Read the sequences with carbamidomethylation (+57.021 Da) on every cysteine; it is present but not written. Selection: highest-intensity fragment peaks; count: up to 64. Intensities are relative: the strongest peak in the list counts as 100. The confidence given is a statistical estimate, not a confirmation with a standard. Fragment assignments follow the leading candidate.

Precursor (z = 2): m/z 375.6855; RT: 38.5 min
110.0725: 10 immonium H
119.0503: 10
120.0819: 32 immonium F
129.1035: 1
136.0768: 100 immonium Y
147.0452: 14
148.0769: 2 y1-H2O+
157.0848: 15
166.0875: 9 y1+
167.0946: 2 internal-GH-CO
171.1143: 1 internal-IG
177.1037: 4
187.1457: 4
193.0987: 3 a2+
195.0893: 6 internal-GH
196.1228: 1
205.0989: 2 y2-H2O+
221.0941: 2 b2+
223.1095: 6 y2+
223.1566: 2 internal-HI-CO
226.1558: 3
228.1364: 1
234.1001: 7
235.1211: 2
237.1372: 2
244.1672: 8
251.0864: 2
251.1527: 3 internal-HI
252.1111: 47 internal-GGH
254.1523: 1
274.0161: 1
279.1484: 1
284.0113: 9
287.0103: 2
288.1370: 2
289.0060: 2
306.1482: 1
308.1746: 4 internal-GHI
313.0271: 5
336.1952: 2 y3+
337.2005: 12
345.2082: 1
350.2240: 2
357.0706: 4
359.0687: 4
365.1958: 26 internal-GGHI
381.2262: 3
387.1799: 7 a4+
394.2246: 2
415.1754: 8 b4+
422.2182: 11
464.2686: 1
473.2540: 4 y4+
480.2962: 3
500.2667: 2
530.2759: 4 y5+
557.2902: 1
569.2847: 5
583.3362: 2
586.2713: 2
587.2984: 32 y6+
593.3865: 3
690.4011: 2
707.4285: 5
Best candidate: YGGHIGF
Assignment confidence: firm
Mods: none; Elemental formula: C36H47N9O9; Share of listed intensity explained: 66%; Observed mass: 749.356 Da; Residues the ladder does not order: none

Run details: Species of origin: Homo sapiens. Fragmentation was done with HCD.